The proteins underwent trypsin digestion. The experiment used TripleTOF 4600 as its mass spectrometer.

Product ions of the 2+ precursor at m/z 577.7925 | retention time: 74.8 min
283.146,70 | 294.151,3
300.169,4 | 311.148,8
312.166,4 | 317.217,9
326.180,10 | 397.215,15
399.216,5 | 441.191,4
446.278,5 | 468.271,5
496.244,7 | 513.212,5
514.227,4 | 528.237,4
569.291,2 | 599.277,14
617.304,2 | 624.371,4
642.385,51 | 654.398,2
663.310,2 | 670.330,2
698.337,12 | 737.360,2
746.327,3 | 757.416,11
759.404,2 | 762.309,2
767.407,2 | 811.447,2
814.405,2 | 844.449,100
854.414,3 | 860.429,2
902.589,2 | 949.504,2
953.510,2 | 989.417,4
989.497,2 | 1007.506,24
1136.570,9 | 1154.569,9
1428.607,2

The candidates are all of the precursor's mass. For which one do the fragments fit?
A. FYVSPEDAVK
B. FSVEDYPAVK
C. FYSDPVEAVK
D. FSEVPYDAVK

C, FYSDPVEAVK. Per candidate, the matched b and y ions number 3 for A, 2 for B, 5 for C and 2 for D.

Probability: 99%
Fragment annotation: a2 at 283.146, y3 at 317.217, y6-H2O at 624.371, y6 at 642.385, y7 at 757.416, y8 at 844.449, y9-H2O at 989.497, y9 at 1007.506